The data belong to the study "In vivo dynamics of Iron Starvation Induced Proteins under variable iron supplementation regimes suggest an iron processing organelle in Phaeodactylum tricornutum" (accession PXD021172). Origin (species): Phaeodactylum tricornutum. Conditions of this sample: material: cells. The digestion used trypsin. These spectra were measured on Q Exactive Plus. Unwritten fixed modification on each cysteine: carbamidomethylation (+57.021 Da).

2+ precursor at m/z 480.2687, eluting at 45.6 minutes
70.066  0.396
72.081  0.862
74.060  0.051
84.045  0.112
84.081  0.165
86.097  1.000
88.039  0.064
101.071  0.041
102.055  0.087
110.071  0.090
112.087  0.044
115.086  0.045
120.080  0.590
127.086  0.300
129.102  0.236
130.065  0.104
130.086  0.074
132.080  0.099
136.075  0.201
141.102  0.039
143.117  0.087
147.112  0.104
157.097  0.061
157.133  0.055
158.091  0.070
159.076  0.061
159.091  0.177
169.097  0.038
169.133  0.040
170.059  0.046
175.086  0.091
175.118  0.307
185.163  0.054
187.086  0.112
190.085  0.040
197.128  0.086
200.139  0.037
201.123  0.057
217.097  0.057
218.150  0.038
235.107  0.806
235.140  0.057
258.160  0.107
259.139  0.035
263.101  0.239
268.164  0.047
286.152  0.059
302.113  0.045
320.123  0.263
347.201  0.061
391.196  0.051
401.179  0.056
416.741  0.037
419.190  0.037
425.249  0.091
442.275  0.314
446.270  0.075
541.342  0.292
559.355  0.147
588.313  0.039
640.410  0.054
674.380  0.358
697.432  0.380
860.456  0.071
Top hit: VWDLVATR [confident, 99%]
Modified residues: none | Chemical formula: C44H70N12O12 | Calculated monoisotopic mass: 958.5236 Da | Error: -0.8 ppm | Explained intensity: 39% | Neutral mass: 958.523 Da | Residues the ladder does not order: A6-T7
Fragment annotation: L/I immonium 86.097, V immonium 72.081, y6 674.380, y1 175.118, y5-H2O 541.342, W immonium 159.091, y5 559.355, a2 258.160, y4 446.270, y7 860.456, y1-NH3 158.091, D immonium 88.039, y3 347.201, b2 286.152, b3 401.179, T immonium 74.060, R-NH3 immonium 112.087, y2-NH3 259.139